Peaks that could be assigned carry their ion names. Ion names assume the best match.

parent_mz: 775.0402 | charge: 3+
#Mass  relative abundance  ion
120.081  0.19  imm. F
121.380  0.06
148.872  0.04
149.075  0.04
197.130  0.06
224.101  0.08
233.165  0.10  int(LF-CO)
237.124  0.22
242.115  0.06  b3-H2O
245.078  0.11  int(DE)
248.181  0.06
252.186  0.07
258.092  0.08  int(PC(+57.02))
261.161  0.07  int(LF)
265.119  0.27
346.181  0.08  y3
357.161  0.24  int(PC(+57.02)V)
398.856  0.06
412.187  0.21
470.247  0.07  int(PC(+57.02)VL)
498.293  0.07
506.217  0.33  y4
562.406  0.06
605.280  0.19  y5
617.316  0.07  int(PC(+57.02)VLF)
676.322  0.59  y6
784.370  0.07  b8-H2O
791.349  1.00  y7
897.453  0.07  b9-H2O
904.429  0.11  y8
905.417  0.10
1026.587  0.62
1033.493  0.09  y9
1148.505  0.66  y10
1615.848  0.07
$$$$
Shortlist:
1) ATSVSPC(+57.02)VLFIDEIDAVC(+57.02)GNR (90%)
Formula: C98H159N27O34S2; Calculated mass: 2322.0984 Da; Explained intensity: 67%; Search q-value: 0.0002; Protein match: Nuclear valosin-containing protein-like (LOC113495566, A0A7E5VP84); Protein positions: 300-320

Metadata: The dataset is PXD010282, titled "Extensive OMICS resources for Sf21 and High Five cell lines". Species in the dataset: Spodoptera frugiperda and Trichoplusia ni. Recorded for this sample: strain: High Five; material: cells; extract: tryptic peptides, high pH reversed-phase prefractionated; method: MaxQuant Andromeda peak list, HCD FTMS. Protease: trypsin. Fragment m/z values are singly charged equivalents where a charge could be assigned, and as recorded otherwise.